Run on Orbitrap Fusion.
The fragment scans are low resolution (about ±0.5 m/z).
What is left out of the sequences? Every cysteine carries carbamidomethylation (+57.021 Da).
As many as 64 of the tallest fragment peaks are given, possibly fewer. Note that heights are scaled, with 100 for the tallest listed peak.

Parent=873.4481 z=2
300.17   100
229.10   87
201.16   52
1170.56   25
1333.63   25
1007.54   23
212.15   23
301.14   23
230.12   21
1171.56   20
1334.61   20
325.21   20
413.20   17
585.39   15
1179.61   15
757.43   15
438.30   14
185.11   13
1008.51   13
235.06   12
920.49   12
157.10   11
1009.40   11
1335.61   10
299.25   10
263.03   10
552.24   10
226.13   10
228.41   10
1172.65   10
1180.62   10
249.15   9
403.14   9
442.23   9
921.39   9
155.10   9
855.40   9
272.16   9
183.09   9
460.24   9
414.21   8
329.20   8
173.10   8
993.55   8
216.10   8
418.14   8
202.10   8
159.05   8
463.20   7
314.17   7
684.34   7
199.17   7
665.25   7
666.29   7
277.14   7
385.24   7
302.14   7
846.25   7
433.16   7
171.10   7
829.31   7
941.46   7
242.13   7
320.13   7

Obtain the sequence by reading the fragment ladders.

Since the precursor at m/z 873.4481 has charge 2+, its neutral mass is 1744.882 Da.

y series, C-terminal end first, starting from the mass of water plus a proton (19.018):
y? 155.10: +136.08 = a gap of unknown composition
y? 212.15: +57.05 = G
y? 325.21: +113.06 = L/I
y? 438.30: +113.09 = L/I
y? 585.39: +147.09 = F
y? 757.43: +172.04 = possibly A + T, or D + G
y? 920.49: +163.06 = Y
y? 1007.54: +87.05 = S
y? 1170.56: +163.02 = Y
y? 1333.63: +163.07 = Y
What remains between the final y ion and the whole peptide (MH+)? 412.26 = a gap of unknown composition

Stepping through the b ions from the N-terminus, beginning from a proton (1.007):
b2 229.10: +228.09 = possibly D + L/I, or E + V, or M + P, or N + N
b3 300.17: +71.07 = A
b4 413.20: +113.03 = L/I

That gives {228.09}ALYYSY{172.04}FLLG{136.08}; these steps do not settle the rest. Any L could be I.

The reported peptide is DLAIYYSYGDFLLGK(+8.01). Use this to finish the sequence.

DL accounts for the 228.09 gap (calc. 228.111).
GD accounts for the 172.04 gap (calc. 172.048).
K(+8.01) accounts for the 136.08 gap (calc. 136.109).
The peptide's calculated mass is 1744.880 Da.

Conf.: 0.99
Annotated peaks: y1 (155.10), y2 (212.15), y3 (325.21), y4 (438.30), y5 (585.39), y7 (757.43), y8 (920.49), y9 (1007.54), y10 (1170.56), y11 (1333.63), b2 (229.10), b3 (300.17), b4 (413.20), a2 (201.16), a3 (272.16), a4 (385.24), y9 isotope (1008.51), y10 isotope (1171.56), y11 isotope (1334.61)